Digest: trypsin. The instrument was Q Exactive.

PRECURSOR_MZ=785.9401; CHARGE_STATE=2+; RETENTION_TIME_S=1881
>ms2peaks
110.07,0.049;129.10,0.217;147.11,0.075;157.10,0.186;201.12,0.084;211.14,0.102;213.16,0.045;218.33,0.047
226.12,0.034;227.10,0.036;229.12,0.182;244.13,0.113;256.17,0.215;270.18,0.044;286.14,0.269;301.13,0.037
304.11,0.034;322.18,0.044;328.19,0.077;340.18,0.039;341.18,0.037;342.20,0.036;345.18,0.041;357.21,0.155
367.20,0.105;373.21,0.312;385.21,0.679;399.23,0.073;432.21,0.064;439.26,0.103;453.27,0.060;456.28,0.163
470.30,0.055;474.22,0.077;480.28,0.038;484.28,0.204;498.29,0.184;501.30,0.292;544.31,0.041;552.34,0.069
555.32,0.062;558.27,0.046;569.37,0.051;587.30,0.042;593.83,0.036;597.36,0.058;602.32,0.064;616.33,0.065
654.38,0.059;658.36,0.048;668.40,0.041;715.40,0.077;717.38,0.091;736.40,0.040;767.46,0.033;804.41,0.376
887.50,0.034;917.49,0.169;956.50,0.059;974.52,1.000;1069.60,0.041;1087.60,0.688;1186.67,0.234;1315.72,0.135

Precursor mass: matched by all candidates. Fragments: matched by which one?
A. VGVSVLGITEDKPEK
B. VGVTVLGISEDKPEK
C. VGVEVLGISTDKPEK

C

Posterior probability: 0.99
Explained peaks: 129.10 [a2]; 147.11 [y1]; 157.10 [b2]; 201.12 [int. IS]; 213.16 [int. VL]; 227.10 [int. PE]; 229.12 [int. VE]; 244.13 [int. DK]; 256.17 [b3]; 270.18 [int. VLG]; 286.14 [int. GVE]; 304.11 [int. STD]; 328.19 [int. VEV]; 341.18 [int. DKP]; 342.20 [int. EVL]; 345.18 [int. TDK]; 357.21 [a4]; 367.20 [b4-H2O]; 373.21 [y3]; 385.21 [b4]; 399.23 [int. EVLG]; 432.21 [int. STDK]; 456.28 [a5]; 484.28 [b5]; 501.30 [y4]; 544.31 [y10²⁺]; 593.83 [y11²⁺]; 597.36 [b6]; 616.33 [y5]; 654.38 [b7]; 658.36 [y12²⁺]; 717.38 [y6]; 736.40 [y14²⁺]; 767.46 [b8]; 804.41 [y7]; 917.49 [y8]; 956.50 [y9-H2O]; 974.52 [y9]; 1069.60 [y10-H2O]; 1087.60 [y10]; 1186.67 [y11]; 1315.72 [y12]